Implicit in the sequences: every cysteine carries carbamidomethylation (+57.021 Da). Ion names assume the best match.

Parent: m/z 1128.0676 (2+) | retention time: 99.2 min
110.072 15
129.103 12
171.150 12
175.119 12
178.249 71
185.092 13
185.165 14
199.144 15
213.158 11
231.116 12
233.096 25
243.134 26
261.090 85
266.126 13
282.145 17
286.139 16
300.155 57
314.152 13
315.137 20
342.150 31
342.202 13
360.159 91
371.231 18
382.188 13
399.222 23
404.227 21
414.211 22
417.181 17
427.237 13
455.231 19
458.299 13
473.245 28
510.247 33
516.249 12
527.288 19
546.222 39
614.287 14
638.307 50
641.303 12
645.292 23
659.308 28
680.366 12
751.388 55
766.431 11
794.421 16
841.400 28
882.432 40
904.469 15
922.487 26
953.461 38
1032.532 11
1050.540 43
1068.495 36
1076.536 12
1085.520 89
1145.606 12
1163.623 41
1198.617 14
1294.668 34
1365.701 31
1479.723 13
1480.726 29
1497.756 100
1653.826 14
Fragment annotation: 841.400 y7 | 1085.520 y9 +PF | 1198.617 y10 +I | 1497.756 y13 +PTT | 1653.826 y15 +GV | 261.090 b2 +EM | 360.159 b3 +V | 473.245 b4 +I | 659.308 b6 +EG | 904.469 b16++ | 1068.495 y9-NH3 | 1480.726 y13-NH3 | 342.150 b3-H2O | 455.231 b4-H2O | 641.303 b6-H2O | 233.096 a2 | 282.145 int(IEG-H2O) | 286.139 int(EGV) | 300.155 int(IEG) | 342.202 int(VIE) | 382.188 int(PFH) | 399.222 int(VIEG) | 510.247 int(PFHQ) | 638.307 int(PFHQQ) | 751.388 int(PFHQQI) | 110.072 immonium H
Best candidate: EMVIEGVPTTIPFHQQIMAN
How sure: 99%
PTMs: none
Intensity explained: 54%
Cleavages seen: 10 of 19
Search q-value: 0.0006
Measured neutral mass: 2254.121 Da
Peptide ends: one end was not made by the enzyme
Order not fixed by the main ion series: E1-M2, P8-T10, P12-F13, H14-Q16, I17-N20

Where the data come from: Organism: Moorella thermoacetica ATCC 39073. Experimental condition: strain: ATCC 39073. Proteins were subjected to digestion with trypsin. Instrument: Orbitrap Fusion Lumos; fragmentation: HCD.